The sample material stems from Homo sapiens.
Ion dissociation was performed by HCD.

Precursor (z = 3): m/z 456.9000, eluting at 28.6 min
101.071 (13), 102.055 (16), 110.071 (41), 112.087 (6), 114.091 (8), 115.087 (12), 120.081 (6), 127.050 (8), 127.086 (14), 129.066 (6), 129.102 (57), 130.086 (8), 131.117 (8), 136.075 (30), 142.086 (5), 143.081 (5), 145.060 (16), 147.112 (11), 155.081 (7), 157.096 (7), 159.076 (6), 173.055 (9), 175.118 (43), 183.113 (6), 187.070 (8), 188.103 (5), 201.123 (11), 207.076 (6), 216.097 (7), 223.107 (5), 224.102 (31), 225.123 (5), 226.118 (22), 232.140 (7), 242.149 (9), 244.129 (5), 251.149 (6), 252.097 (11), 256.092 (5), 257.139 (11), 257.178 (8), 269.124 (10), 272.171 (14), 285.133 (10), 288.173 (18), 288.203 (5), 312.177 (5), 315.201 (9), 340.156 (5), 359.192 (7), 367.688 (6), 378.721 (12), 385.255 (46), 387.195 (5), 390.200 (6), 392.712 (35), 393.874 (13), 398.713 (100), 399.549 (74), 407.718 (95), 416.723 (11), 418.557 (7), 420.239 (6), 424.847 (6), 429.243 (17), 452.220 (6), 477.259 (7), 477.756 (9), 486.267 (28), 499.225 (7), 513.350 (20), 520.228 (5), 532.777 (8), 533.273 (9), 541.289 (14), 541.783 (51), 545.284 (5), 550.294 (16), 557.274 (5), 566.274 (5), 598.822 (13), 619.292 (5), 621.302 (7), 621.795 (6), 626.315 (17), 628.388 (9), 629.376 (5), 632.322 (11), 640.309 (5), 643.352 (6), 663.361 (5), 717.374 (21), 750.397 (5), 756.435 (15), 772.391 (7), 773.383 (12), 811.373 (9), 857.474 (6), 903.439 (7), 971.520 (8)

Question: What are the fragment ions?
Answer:
* 175.12 = y(1)
* 288.20 = y(2)
* 385.26 = y(3)
* 513.35 = y(4)
* 257.18 = y(4)++
* 756.44 = y(7)
* 378.72 = y(7)++
* 857.47 = y(8)
* 429.24 = y(8)++
* 971.52 = y(9)
* 486.27 = y(9)++
* 550.29 = y(10)++
* 598.82 = y(11)++
* 399.55 = y(11)+++
* 418.56 = y(12)+++
* 173.06 = b(2)
* 420.24 = y(8)-H2O++
* 477.26 = y(9)-H2O++
* 477.76 = y(9)-NH3++
* 541.29 = y(10)-H2O++
* 541.78 = y(10)-NH3++
* 252.10 = b(3)-H2O
* 145.06 = a(2)
* 101.07 = imm Q
* 112.09 = imm R-NH3

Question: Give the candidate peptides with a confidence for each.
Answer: DGPQNTGADKPLR, probability 99%